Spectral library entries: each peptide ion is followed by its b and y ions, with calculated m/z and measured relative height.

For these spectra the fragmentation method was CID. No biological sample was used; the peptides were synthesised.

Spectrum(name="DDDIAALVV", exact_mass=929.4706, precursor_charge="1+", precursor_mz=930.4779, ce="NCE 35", peakList=[(530.209, 0.020, "b5"), (585.397, 0.020, "y6"), (601.246, 0.050, "b6"), (700.424, 0.050, "y7"), (714.330, 0.390, "b7"), (813.399, 1.000, "b8")])

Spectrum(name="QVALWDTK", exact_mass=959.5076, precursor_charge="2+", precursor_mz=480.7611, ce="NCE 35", peakList=[(228.134, 0.048, "b2"), (248.160, 0.238, "y2"), (363.187, 0.476, "y3"), (367.198, 0.333, "y6^2"), (549.267, 1.000, "y4"), (662.351, 0.143, "y5"), (713.362, 0.095, "b6"), (733.388, 0.238, "y6")])

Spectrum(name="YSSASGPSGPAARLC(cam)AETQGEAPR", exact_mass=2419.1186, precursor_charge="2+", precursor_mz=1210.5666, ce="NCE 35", peakList=[(343.209, 0.100, "y3"), (472.251, 0.030, "y4"), (496.204, 0.010, "b5"), (529.273, 0.100, "y5"), (553.225, 0.040, "b6"), (595.283, 0.020, "b13^2"), (650.278, 0.030, "b7"), (651.826, 0.020, "b14^2"), (657.331, 0.120, "y6"), (729.860, 0.020, "y13^2"), (731.841, 0.020, "b15^2"), (737.310, 0.050, "b8"), (758.379, 1.000, "y7"), (765.378, 0.010, "y14^2"), (767.359, 0.020, "b16^2"), (794.332, 0.030, "b9"), (813.904, 0.180, "y15^2"), (842.415, 0.270, "y16^2"), (882.404, 0.030, "b18^2"), (885.931, 0.050, "y17^2"), (887.422, 0.210, "y8"), (891.384, 0.030, "b10"), (934.458, 0.300, "y18^2"), (946.434, 0.060, "b19^2"), (958.459, 0.310, "y9"), (962.968, 0.420, "y19^2"), (974.945, 0.050, "b20^2"), (1033.458, 0.080, "b12"), (1039.466, 0.240, "b21^2"), (1042.003, 0.250, "y21^2"), (1074.984, 0.130, "b22^2"), (1085.519, 0.270, "y22^2"), (1118.490, 0.370, "y10"), (1123.511, 0.020, "b23^2"), (1129.035, 0.110, "y23^2"), (1189.560, 0.510, "b13"), (1231.574, 0.430, "y11"), (1302.644, 0.110, "b14"), (1387.675, 0.030, "y12"), (1458.712, 0.030, "y13"), (1462.674, 0.100, "b15"), (1529.749, 0.020, "y14"), (1533.711, 0.120, "b16"), (1626.802, 0.040, "y15"), (1662.754, 0.770, "b17"), (1683.823, 0.020, "y16"), (1763.802, 0.060, "b18"), (1770.855, 0.020, "y17"), (1891.860, 0.140, "b19"), (1948.882, 0.080, "b20"), (2077.924, 0.060, "b21")])

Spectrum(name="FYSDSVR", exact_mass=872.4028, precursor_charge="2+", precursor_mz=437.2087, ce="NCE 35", peakList=[(311.139, 0.360, "b2"), (361.219, 0.030, "y3"), (398.171, 0.030, "b3"), (476.246, 0.050, "y4"), (513.198, 0.010, "b4"), (563.278, 1.000, "y5"), (726.342, 0.040, "y6")])

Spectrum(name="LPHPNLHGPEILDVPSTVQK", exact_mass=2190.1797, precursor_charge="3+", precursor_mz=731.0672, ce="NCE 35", peakList=[(330.190, 0.029, "y6^2"), (348.203, 0.057, "b3"), (546.783, 0.171, "b10^2"), (562.320, 0.029, "y5"), (603.325, 0.257, "b11^2"), (614.843, 0.057, "y11^2"), (659.372, 1.000, "y6"), (663.369, 0.114, "y12^2"), (672.383, 0.029, "b6"), (691.880, 0.057, "y13^2"), (717.380, 0.400, "b13^2"), (758.441, 0.286, "y7"), (760.409, 0.029, "y14^2"), (766.915, 0.685, "b14^2"), (809.442, 0.114, "b7"), (858.957, 0.029, "b16^2"), (866.463, 0.057, "b8"), (873.468, 0.486, "y8"), (922.499, 0.486, "y17^2"), (959.015, 0.057, "b18^2"), (986.552, 0.257, "y9"), (991.029, 0.086, "y18^2"), (1023.044, 0.114, "b19^2"), (1039.555, 0.114, "y19^2"), (1099.636, 0.057, "y10")])

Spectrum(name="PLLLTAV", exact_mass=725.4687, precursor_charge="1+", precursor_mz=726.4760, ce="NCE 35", peakList=[(211.144, 0.050, "b2"), (324.228, 0.280, "b3"), (403.255, 0.060, "y4"), (437.312, 0.320, "b4"), (516.339, 0.080, "y5"), (538.360, 0.430, "b5"), (609.397, 1.000, "b6")])

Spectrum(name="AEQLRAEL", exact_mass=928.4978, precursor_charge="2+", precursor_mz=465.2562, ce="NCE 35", peakList=[(132.102, 0.020, "y1"), (201.087, 0.390, "b2"), (244.645, 0.010, "y4^2"), (261.145, 0.030, "y2"), (299.669, 0.030, "b5^2"), (301.187, 0.010, "y5^2"), (329.146, 0.170, "b3"), (332.182, 0.090, "y3"), (335.188, 0.040, "b6^2"), (365.216, 0.420, "y6^2"), (399.709, 1.000, "b7^2"), (429.738, 0.050, "y7^2"), (442.230, 0.210, "b4"), (488.283, 0.260, "y4"), (598.331, 0.300, "b5"), (601.367, 0.340, "y5"), (669.368, 0.160, "b6"), (729.425, 0.660, "y6"), (798.410, 0.590, "b7")])